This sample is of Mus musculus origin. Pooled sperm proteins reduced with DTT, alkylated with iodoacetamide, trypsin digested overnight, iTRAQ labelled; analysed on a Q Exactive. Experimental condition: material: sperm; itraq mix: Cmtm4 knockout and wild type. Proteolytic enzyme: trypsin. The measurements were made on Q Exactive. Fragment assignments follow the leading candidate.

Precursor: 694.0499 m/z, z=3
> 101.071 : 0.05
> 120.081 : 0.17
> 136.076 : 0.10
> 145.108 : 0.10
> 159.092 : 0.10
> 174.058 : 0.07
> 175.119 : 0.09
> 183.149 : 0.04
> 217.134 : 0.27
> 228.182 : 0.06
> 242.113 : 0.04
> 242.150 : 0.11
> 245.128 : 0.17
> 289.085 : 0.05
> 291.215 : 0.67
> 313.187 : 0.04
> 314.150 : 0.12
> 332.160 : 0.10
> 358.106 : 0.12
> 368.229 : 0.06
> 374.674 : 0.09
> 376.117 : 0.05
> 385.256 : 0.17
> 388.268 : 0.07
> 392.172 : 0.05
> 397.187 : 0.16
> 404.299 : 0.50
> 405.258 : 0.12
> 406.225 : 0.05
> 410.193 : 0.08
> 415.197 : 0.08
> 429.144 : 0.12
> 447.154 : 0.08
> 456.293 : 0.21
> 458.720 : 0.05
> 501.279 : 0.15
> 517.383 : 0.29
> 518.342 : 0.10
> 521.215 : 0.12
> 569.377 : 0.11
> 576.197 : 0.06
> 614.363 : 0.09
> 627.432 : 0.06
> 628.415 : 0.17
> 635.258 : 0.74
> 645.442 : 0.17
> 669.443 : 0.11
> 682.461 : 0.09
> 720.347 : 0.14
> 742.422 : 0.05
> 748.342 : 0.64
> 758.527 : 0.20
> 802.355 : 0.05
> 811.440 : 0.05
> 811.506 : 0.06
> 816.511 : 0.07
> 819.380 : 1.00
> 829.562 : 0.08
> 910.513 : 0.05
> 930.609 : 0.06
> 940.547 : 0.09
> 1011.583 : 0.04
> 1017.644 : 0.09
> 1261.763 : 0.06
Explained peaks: y1 (291.22); y2 (404.30); y3 (517.38); y4 (645.44); y5 (758.53); y6 (829.56); y7 (930.61); y8 (1017.64); y10 (1261.76); b2 (392.17); b3 (521.22); b4 (635.26); b5 (748.34); b6 (819.38); y4-18 (627.43); y4-17 (628.42); b6-17 (802.36); a5 (720.35); PF-28 internal (217.13); LQ internal (242.15); PF internal (245.13); ALQ internal (313.19); PFS-18 internal (314.15); PFS internal (332.16); imm(Q) (101.07); imm(F) (120.08); whole tag (145.11)
Proposed sequence: (itraq4)-SC(cam)ENLAPFSTALQLLK(itraq4)
Reliability: very high, 99%
Could also be: none found
Mods: an iTRAQ 4-plex tag on the N-terminus, carbamidomethylation on C2 and an iTRAQ 4-plex tag on K16
Chemical formula: C87[13C]6H154N22[15N]2O27S
Monoisotopic mass: 2079.1278 Da
Precursor error: +0.0 ppm
Matched intensity: 66%
Backbone bonds with an ion: 13 of 15
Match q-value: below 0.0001
Species: Mus musculus
Precursor neutral mass: 2079.128 Da